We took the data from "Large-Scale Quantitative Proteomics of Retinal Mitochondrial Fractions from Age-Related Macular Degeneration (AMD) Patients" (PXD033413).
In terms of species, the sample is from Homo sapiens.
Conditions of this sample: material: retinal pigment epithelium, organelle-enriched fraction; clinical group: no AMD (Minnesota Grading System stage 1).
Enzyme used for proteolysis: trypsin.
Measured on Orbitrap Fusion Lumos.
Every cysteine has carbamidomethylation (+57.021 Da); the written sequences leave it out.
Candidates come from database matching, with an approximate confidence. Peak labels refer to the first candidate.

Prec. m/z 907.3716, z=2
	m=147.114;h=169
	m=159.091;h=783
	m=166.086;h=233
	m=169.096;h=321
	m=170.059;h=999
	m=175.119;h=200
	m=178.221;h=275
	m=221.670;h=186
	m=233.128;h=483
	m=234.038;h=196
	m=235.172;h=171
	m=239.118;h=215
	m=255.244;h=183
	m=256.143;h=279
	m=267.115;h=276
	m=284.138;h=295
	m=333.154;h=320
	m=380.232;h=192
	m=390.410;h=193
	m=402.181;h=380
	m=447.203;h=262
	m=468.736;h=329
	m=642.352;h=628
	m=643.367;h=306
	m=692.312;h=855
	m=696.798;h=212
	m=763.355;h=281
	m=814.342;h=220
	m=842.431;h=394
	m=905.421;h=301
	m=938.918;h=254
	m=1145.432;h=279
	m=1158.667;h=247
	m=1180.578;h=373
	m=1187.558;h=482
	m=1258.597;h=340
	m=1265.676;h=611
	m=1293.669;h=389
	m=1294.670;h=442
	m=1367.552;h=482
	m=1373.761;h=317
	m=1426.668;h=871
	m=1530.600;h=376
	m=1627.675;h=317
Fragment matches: y1 +F at 166.086, y6 at 692.312, y7 +A at 763.355, y13 at 1367.552, y14 +Y at 1530.600, y15 +P at 1627.675, y15^2 at 814.342, b2 +WP at 284.138, b3 +Y at 447.203, y3-H2O at 333.154, a2 at 256.143, W immonium at 159.091
ID: WPYGSDGCQAHGFQGF (very likely)
Calculated monoisotopic mass: 1812.7315 Da
Bond coverage: 6 of 15
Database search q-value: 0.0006
Protein match: RPE-retinal G protein-coupled receptor (RGR, P47804)
Measured neutral mass: 1812.729 Da
Cleavage: one end was not made by the enzyme